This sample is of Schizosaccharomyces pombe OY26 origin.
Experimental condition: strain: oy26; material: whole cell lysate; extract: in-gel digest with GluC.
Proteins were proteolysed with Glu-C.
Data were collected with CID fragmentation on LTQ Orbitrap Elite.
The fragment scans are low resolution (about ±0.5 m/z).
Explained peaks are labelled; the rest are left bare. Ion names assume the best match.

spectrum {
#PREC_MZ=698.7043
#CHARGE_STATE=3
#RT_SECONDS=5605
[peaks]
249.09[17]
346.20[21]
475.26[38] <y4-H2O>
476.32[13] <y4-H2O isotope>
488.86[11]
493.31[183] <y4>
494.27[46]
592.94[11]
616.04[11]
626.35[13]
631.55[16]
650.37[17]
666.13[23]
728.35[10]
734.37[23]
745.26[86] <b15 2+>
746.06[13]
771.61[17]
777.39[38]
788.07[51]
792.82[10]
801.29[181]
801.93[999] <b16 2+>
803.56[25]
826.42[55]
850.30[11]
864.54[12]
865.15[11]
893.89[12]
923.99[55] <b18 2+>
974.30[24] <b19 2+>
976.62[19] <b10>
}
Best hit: SRPGLASGHIPTSINIPFTE (90%)
Modifications: none | Chemical formula: C93H148N26O29 | Calculated monoisotopic mass: 2093.0906 Da | Mass error: +0.2 ppm | Share of listed intensity explained: 68% | Bond coverage: 5 of 19 | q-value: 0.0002 | Protein: Probable 3-mercaptopyruvate sulfurtransferase (tum1, Q9USJ1) | Measured neutral mass: 2093.091 Da | Order taken from the database: S1-I10, P11-N15, P17-F18